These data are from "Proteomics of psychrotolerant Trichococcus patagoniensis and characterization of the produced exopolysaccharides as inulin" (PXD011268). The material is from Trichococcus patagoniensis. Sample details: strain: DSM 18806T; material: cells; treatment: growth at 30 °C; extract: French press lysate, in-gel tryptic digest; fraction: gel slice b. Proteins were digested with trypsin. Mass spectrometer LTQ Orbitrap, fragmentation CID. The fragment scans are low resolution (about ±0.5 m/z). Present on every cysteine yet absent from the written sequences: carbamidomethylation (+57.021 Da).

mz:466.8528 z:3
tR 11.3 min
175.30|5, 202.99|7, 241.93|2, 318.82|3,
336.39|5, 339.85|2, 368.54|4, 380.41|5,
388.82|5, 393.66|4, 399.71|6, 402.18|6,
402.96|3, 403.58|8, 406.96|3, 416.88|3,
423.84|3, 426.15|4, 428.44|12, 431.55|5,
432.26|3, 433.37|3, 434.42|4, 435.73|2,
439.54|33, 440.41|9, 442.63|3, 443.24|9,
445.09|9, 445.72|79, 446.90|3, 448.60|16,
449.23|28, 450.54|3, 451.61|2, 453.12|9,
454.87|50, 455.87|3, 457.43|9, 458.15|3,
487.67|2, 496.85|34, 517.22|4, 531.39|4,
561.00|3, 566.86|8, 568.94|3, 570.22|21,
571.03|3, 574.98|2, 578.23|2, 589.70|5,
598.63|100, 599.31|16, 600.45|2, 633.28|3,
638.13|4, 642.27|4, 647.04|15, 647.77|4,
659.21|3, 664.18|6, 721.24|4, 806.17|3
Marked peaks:
202.99: b2+
403.58: y6++
453.12: y7++
496.85: y8++
570.22: y9++
598.63: y10++
659.21: y5+
Candidates, best first:
* DSGM[+15.9949]SVM[+15.9949]EMSHR (0.80)
* DSGM[+15.9949]SVMEM[+15.9949]SHR (0.15)
The fragments leave the site open.
Protein: Phosphoserine aminotransferase (serC, A0A2T5IN74); Taxon: Trichococcus patagoniensis; Observed mass: 1397.537 Da